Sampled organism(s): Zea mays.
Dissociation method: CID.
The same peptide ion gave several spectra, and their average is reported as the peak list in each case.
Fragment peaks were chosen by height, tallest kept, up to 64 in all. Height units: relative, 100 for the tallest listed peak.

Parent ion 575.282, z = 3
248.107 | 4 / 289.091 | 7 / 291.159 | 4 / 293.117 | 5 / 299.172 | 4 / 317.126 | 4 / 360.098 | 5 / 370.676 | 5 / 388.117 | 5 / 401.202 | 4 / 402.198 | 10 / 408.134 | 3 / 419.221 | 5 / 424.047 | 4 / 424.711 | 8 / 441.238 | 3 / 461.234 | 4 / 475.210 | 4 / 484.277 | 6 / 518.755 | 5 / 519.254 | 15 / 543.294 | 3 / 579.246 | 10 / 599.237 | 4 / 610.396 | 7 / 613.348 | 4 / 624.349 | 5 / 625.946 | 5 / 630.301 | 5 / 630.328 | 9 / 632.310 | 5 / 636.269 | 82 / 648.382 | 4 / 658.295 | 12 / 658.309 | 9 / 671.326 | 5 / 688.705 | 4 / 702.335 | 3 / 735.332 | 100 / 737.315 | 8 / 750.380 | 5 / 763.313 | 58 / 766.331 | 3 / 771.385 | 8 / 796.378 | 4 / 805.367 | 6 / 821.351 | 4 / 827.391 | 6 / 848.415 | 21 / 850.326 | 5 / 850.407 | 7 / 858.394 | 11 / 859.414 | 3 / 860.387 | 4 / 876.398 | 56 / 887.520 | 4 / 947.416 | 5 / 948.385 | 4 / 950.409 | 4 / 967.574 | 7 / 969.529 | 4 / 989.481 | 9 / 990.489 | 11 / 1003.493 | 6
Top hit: AFGKDDEIIVGC(cam)QSGK
Probability correct: 0.99
Other candidates: n/a
Theoretical neutral mass: 1722.8247 Da; Bond coverage: 8 of 15; Residues whose order the peaks leave open: A1-D5, D6-E7, S14-K16
Fragment assignments: 289.091 internal C(cam)Q; 291.159 y3; 317.126 internal VGC(cam); 360.098 internal DDE; 401.202 y4-H2O; 402.198 y4-NH3; 419.221 y4; 424.711 y8++; 519.254 b5; 579.246 y5; 636.269 y6; 735.332 y7; 763.313 b7; 848.415 y8; 858.394 b8-H2O; 876.398 b8; 989.481 b9; 990.489 b9 isotope